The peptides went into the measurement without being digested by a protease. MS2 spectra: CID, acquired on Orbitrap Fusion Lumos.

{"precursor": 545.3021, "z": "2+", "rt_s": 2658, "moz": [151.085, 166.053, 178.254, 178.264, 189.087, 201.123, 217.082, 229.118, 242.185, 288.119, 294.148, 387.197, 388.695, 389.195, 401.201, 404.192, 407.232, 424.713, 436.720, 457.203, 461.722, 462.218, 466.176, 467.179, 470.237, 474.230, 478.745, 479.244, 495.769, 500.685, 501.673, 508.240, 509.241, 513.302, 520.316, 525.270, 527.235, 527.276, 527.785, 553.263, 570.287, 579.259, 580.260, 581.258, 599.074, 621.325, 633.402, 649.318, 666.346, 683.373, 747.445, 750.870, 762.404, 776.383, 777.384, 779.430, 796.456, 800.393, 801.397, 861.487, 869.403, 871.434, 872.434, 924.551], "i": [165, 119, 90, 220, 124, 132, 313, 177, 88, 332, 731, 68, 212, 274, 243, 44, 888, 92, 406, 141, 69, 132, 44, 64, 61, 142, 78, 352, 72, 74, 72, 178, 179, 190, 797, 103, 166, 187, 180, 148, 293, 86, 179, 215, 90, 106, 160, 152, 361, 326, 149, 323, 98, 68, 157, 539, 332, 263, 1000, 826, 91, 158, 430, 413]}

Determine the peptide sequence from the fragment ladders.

The precursor ion (m/z 545.3021, charge 2+) has a neutral mass of 1088.590 Da.

The y-ion series, read from the C-terminus, with a start of 19.018 (water plus a proton):
y1 166.053: +147.035 = M(+15.99)
y2 294.148: +128.095 = K
y3 407.232: +113.084 = L/I
y4 520.316: +113.084 = L/I
y5 633.402: +113.086 = L/I
y6 747.445: +114.043 = N
y7 861.487: +114.042 = N
Subtract the last y ion from the whole peptide (MH+): 228.11 = a gap (could be D + L/I, or E + V, or M + P, in either order)

b series from the N-terminal end, starting value H+ (1.007):
b2 229.118: +228.111 = a gap (could be D + L/I, or E + V, or M + P, in either order)
b4 457.203: +228.085 = a gap (could be M + P, or N + N, in either order)
b5 570.287: +113.084 = L/I
b6 683.373: +113.086 = L/I
b7 796.456: +113.083 = L/I
b8 924.551: +128.095 = K
From the last b ion up to MH+ less water: 147.04 = M(+15.99)

These steps get as far as <228.111>NNLLLKM[Oxidation], leaving the gaps open. L is written for L/I.

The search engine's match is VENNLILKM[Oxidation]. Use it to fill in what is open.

- VE: calculated 228.111, observed 228.111
Peptide mass: 1088.590 Da (calculated).

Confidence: 99%
Assigned peaks: y1+ at 166.053; y2+ at 294.148; y3+ at 407.232; y4+ at 520.316; y5+ at 633.402; y6+ at 747.445; y7+ at 861.487; y8++ at 495.769; b2+ at 229.118; b4+ at 457.203; b5+ at 570.287; b6+ at 683.373; b7+ at 796.456; b8+ at 924.551; b5-NH3+ at 553.263; b6-NH3+ at 666.346; b7-NH3+ at 779.430; a2+ at 201.123; precursor-CH4SO++ at 513.302; internal LK at 242.185
Likely interfering peptide: SEAPAEVTHF, charge 2, m/z 544.26; its peaks: b2+ at 217.082; b3+ at 288.119; y3+ at 404.192; y7+ at 800.393; y8+ at 871.434